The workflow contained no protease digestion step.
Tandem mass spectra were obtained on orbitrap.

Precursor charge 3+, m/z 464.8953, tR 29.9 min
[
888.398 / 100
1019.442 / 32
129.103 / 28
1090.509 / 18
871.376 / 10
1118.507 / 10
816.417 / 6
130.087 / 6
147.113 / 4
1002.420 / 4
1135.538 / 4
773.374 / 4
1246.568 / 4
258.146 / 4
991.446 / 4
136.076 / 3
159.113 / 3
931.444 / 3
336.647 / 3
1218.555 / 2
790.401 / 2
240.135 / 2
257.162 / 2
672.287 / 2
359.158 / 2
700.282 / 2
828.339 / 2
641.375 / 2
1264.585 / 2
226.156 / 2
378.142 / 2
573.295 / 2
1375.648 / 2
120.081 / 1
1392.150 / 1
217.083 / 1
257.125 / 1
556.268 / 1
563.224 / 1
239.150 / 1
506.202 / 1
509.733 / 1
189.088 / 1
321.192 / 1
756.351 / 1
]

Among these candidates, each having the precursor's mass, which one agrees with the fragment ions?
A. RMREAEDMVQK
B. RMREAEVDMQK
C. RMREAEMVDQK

Answer A: RMREAEDMVQK.

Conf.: 99%
Peak annotations: y1+ = 147.113, b4+ = 573.295, b6+ = 773.374, b7+ = 888.398, b8+ = 1019.442, b9+ = 1118.507, b10+ = 1246.568, y1-H2O+ = 129.103, y1-NH3+ = 130.087, y2-H2O+ = 257.162, y2-NH3+ = 258.146, y10-H2O+ = 1218.555, b4-NH3+ = 556.268, b6-NH3+ = 756.351, b7-NH3+ = 871.376, b8-NH3+ = 1002.420, a8+ = 991.446, a9+ = 1090.509